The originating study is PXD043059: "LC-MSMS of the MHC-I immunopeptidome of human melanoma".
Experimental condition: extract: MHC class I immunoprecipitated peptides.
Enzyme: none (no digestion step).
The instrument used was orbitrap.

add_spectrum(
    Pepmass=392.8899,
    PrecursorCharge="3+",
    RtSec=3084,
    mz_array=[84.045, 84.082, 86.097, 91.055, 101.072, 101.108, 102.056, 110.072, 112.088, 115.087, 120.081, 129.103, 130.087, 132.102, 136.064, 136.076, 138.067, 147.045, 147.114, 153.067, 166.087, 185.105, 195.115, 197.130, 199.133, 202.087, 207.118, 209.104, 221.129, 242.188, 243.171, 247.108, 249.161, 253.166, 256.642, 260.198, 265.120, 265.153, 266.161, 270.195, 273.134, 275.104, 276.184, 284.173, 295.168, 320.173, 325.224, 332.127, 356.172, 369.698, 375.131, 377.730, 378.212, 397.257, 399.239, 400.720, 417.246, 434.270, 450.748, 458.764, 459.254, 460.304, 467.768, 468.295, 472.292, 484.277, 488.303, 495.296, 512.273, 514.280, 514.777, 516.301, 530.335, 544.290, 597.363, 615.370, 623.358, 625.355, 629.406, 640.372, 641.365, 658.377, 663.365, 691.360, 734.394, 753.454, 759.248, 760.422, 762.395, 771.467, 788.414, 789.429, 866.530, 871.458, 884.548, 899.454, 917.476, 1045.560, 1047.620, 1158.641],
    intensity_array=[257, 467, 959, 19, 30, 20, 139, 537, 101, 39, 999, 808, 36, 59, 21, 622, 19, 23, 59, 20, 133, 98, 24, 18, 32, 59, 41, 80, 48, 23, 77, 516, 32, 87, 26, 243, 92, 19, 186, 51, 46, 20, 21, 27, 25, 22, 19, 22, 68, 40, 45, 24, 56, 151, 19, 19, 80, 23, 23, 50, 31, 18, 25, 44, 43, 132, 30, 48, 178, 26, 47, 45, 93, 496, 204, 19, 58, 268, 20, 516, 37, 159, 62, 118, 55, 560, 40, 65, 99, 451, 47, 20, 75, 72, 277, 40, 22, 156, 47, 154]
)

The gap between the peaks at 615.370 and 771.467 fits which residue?
Observed 156.097, residue mass 156.101, matched to arginine (R).

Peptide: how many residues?
The peptide has 9 residues.

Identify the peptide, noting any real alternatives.
EYLRFAHKL - very high

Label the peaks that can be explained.
* 84.045 = E-H2O immonium
* 84.082 = K-NH3 immonium
* 86.097 = L/I immonium
* 101.108 = K immonium
* 102.056 = a1
* 110.072 = H immonium
* 112.088 = R-NH3 immonium
* 120.081 = F immonium
* 132.102 = y1
* 136.076 = Y immonium
* 199.133 = y3++
* 209.104 = int AH
* 242.188 = y2-H2O
* 243.171 = y2-NH3
* 260.198 = y2
* 265.120 = a2
* 266.161 = int HK
* 270.195 = int LR
* 275.104 = b2-H2O
* 356.172 = int FAH
* 397.257 = y3
* 434.270 = y7-NH3++
* 468.295 = y4
* 488.303 = int LRFA
* 512.273 = int RFAH
* 514.280 = b8-H2O++
* 514.777 = b8-NH3++
* 544.290 = b4-H2O
* 615.370 = y5
* 691.360 = b5-H2O
* 762.395 = b6-H2O
* 771.467 = y6
* 884.548 = y7
* 899.454 = b7-H2O
* 917.476 = b7
* 1045.560 = b8
* 1047.620 = y8

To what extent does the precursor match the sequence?
The calculated m/z is 392.8890, so the error is +2.3 ppm.

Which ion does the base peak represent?
Ion F immonium is the peak at m/z 120.081: the immonium ion of phenylalanine.

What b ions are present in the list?
b7 and b8.

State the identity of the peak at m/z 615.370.
m/z 615.370 = y5; the last 5 residues (FAHKL), charge 1+.